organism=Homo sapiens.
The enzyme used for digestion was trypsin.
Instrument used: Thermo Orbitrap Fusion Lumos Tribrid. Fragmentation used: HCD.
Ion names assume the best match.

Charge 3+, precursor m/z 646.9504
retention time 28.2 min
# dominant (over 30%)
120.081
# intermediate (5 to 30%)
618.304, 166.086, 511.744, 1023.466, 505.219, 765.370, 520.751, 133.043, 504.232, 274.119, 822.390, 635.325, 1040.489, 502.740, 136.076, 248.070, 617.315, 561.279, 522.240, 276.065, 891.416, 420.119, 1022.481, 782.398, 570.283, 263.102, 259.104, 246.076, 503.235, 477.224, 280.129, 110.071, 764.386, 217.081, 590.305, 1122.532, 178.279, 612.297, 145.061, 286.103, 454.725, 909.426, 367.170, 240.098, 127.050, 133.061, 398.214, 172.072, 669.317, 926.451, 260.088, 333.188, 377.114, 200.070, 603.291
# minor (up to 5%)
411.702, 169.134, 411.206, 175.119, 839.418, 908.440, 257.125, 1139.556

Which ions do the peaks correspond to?
120.081 → Imm-F
618.304 → b5-NH3
166.086 → y1
511.744 → b9-H2O²⁺
1023.466 → b9-NH3
505.219 → b4-NH3
765.370 → b6-NH3
520.751 → b9²⁺
133.043 → Imm-C(cam)
504.232 → b4-H2O
822.390 → b7-NH3
635.325 → b5
1040.489 → b9
248.070 → C(cam)S internal
617.315 → b5-H2O
561.279 → b10-H2O²⁺
522.240 → b4
276.065 → DC(cam) internal
420.119 → DC(cam)SG internal
1022.481 → b9-H2O
782.398 → b6
570.283 → b10²⁺
263.102 → y2-NH3
259.104 → GSN internal
280.129 → y2
110.071 → Imm-H
764.386 → b6-H2O
217.081 → TD internal
1122.532 → b10-NH3
612.297 → b11-NH3²⁺
145.061 → GS internal
454.725 → b8-H2O²⁺
909.426 → b8-NH3
367.170 → b3-H2O
240.098 → b2-NH3
127.050 → GS-H2O internal
172.072 → GN internal
669.317 → b12-H2O²⁺
926.451 → b8
377.114 → TDC(cam) internal
411.702 → b7-NH3²⁺
411.206 → b7-H2O²⁺
839.418 → b7
908.440 → b8-H2O
257.125 → b2
1139.556 → b10

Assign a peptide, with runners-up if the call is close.
* QQQHLFGSNVTDC(cam)SGNF: high, 99%

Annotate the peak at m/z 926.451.
m/z 926.451, ion b8, the first 8 residues (QQQHLFGS), charge 1+.

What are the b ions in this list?
b2, b4, b5, b6, b7, b8, b9 and b10.

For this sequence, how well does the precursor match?
Since the calculated m/z is 646.9515, the error works out to -1.7 ppm.